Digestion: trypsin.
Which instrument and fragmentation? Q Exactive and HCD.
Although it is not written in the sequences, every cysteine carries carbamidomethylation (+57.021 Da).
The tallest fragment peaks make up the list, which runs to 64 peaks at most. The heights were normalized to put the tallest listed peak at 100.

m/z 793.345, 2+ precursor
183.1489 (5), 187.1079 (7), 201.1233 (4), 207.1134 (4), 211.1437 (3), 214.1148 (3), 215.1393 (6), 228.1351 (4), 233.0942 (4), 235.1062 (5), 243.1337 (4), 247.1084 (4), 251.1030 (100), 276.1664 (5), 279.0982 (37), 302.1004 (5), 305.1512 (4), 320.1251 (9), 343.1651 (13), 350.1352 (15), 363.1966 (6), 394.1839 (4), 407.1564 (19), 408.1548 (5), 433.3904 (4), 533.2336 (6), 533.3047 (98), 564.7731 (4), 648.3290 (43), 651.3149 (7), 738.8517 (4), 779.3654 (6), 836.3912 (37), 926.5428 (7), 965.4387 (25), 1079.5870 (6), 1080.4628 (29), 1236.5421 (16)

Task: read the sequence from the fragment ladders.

The precursor's neutral mass is 1584.675 Da, given m/z 793.345 and charge 2+.

y-ion ladder, read starting at the C-terminus, from H2O plus a proton (19.018):
y2 276.1664: +257.1486 = a gap consistent with E + K, or R + T
y3 363.1966: +87.0302 = S
y5 533.3047: +170.1081 = a gap consistent with A + V, or G + L/I
y6 648.3290: +115.0243 = tentatively D
y7 779.3654: +131.0364 = M
y8 836.3912: +57.0258 = G
y9 965.4387: +129.0475 = E
y10 1080.4628: +115.0241 = D
y12 1236.5421: +156.0793 = a gap consistent with G + V
The whole peptide (MH+) lies 349.14 above the last y ion, matching a gap consistent with W + Y

The b ions, taken from the N-terminus, build up from a proton (1.007):
b2 279.0982: +278.0909 = a gap consistent with D + Y, or F + M, or M + M(+15.99)
b3 350.1352: +71.0370 = A
b4 407.1564: +57.0212 = G

Across the two ladders, b 407.1564 to the complement of y 1080.4628: 99.07 = V

What the steps support is <278.0909>AGVDEGM<115.0243><170.1081>S<257.1486>; they leave the rest open.

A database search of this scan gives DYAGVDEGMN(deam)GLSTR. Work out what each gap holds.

The gap of 278.0909 is DY, calculated 278.090.
The gap of 115.0243 is N(deam), calculated 115.027.
The gap of 170.1081 is GL, calculated 170.106.
The gap of 257.1486 is TR, calculated 257.149.
Peptide mass: 1584.673 Da (calculated).

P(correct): 0.99
Fragment annotation:
- y(2), 276.1664
- y(3), 363.1966
- y(5), 533.3047
- y(6), 648.3290
- y(7), 779.3654
- y(8), 836.3912
- y(9), 965.4387
- y(10), 1080.4628
- y(12), 1236.5421
- b(2), 279.0982
- b(3), 350.1352
- b(4), 407.1564
- a(2), 251.1030
- LS internal, 201.1233
- YA-28 internal, 207.1134
- AGV internal, 228.1351
- YA internal, 235.1062
- DEG internal, 302.1004